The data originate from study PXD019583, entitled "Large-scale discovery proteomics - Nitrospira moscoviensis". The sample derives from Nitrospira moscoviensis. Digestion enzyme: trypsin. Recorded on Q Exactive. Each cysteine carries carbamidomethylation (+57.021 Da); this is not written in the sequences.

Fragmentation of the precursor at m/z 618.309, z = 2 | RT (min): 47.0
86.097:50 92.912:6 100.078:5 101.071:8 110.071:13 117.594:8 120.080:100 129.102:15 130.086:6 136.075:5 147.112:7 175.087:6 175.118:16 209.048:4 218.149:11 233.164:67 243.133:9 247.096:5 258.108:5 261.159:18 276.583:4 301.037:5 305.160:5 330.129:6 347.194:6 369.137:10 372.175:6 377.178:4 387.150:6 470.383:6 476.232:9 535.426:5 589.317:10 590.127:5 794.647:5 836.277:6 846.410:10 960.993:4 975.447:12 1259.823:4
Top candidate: FLEEQIEEAK, 99%
Mods: none
Explained intensity: 73%
Bonds covered: 7 of 9
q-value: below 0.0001
From protein: Isocitrate dehydrogenase [NADP] (idh, A0A0K2G8E9)
Taxon: Nitrospira moscoviensis
Precursor neutral mass: 1234.603 Da
Residues whose order the peaks leave open: F1-L2, E4-Q5
Peak annotations:
86.097 50 Imm-L/I
92.912 6 ?
100.078 5 ?
101.071 8 Imm-Q
110.071 13 ?
117.594 8 ?
120.080 100 Imm-F
129.102 15 y1-H2O
130.086 6 y1-NH3
136.075 5 ?
147.112 7 y1
175.087 6 ?
175.118 16 ?
209.048 4 ?
218.149 11 y2
233.164 67 a2
243.133 9 internal LE
247.096 5 ?
258.108 5 internal EQ
261.159 18 b2
276.583 4 ?
301.037 5 ?
305.160 5 ?
330.129 6 internal EEA
347.194 6 y3
369.137 10 internal EEQ-H2O
372.175 6 internal LEE
377.178 4 ?
387.150 6 internal EEQ
470.383 6 ?
476.232 9 y4
535.426 5 ?
589.317 10 y5
590.127 5 ?
794.647 5 ?
836.277 6 ?
846.410 10 y7
960.993 4 ?
975.447 12 ?
1259.823 4 ?